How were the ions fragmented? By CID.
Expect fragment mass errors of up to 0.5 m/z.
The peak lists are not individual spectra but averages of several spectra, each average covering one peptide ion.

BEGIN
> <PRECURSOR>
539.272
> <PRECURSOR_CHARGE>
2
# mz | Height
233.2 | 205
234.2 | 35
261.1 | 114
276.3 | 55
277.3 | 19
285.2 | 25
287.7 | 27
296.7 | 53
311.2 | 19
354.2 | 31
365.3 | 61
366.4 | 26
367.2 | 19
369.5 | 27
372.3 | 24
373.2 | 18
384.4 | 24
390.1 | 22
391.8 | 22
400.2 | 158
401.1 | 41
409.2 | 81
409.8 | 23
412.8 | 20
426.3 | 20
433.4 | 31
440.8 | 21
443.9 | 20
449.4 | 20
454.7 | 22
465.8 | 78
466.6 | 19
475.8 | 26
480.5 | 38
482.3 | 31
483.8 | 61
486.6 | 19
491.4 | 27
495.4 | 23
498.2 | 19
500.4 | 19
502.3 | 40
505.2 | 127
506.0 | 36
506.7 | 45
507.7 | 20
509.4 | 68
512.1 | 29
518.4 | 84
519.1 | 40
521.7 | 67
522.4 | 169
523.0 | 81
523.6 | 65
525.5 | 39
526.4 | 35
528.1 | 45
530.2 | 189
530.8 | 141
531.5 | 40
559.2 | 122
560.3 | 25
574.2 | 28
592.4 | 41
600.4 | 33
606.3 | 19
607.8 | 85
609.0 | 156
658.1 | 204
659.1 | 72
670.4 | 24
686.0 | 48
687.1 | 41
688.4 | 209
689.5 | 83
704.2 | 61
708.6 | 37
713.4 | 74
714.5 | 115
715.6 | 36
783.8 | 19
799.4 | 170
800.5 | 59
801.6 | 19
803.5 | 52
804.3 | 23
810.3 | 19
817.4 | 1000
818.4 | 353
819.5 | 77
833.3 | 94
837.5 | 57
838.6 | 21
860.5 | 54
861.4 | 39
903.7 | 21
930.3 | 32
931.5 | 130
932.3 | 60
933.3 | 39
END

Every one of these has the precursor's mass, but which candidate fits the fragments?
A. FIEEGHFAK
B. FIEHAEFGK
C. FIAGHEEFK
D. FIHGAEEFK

Best fit: A

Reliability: 99%
Peak annotations: 233.2 (a2), 261.1 (b2), 365.3 (y3), 372.3 (b3-H2O), 400.2 (y7-H2O^2), 409.2 (y7^2), 502.3 (y4), 530.2 (parent-H2O^2), 559.2 (y5), 560.3 (y5 13C), 670.4 (y6-H2O), 688.4 (y6), 689.5 (y6 13C), 713.4 (b6), 799.4 (y7-H2O), 800.5 (y7-H2O 13C), 817.4 (y7), 818.4 (y7 13C), 860.5 (b7), 931.5 (b8)